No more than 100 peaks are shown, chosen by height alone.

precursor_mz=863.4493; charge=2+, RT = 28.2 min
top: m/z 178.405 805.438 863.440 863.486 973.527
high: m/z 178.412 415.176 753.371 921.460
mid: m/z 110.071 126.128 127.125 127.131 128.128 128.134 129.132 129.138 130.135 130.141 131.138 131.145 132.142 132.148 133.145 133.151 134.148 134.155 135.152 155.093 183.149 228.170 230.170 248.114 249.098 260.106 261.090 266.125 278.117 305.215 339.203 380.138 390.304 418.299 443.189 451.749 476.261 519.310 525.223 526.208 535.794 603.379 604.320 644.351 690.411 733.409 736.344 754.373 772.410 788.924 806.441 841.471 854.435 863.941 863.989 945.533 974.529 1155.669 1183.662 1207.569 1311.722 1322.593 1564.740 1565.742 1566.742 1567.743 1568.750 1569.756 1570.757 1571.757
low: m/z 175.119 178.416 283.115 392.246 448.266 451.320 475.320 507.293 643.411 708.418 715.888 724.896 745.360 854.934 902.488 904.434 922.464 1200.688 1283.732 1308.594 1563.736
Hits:
  [+304.2071]-LGQSDPAPLQHQM - near certain
PTMs: a TMTpro tag on the N-terminus; Molecular formula: C68[13C]7H121N19[15N]2O23S; Theoretical neutral mass: 1724.8840 Da; Precursor mass error: +0.0 ppm; Taxon: Homo sapiens; Termini: one end was not made by the enzyme; Order taken from the database: P8-L9
Identified fragments:
110.071 H immonium
126.128 reporter
127.125 reporter
127.131 reporter
128.128 reporter
128.134 reporter
129.132 reporter
129.138 reporter
130.135 reporter
130.141 reporter
131.138 reporter
131.145 reporter
132.142 reporter
132.148 reporter
133.145 reporter
133.151 reporter
134.148 reporter
134.155 reporter
135.152 reporter
260.106 y2-H2O
261.090 y2-NH3
266.125 int(QH)
278.117 y2
305.215 whole tag
339.203 int(PLQ)
390.304 a1
415.176 y3
418.299 b1
475.320 b2
476.261 int(PLQH)
507.293 int(PAPLQ)
525.223 y4-H2O
526.208 y4-NH3
603.379 b3
604.320 int(PLQHQ)
644.351 int(PAPLQH)
690.411 b4
715.888 b11-H2O 2+
724.896 b11 2+
736.344 y6-NH3
753.371 y6
754.373 y6 iso1
788.924 b12 2+
805.438 b5
806.441 b5 iso1
854.435 precursor-H2O 2+
854.934 precursor-H2O 2+ iso1
902.488 b6
904.434 y8-NH3
921.460 y8
922.464 y8 iso1
945.533 a7
973.527 b7
974.529 b7 iso1
1155.669 a9
1183.662 b9
1283.732 a10
1308.594 y12
1311.722 b10

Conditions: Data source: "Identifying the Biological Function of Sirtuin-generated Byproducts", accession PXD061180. The sample under study is from Homo sapiens. Experimental condition: strain: HCT116; material: cell lysate; extract: soluble fraction after 48-58 °C heat gradient; multiplexed treatments: water control, O-acetyl-ADP-ribose, ADP-ribose, nicotinamide, NAD, AMP (1 mM each). Cleavage enzyme: trypsin. MS/MS on Orbitrap Fusion Lumos, fragmentation by HCD.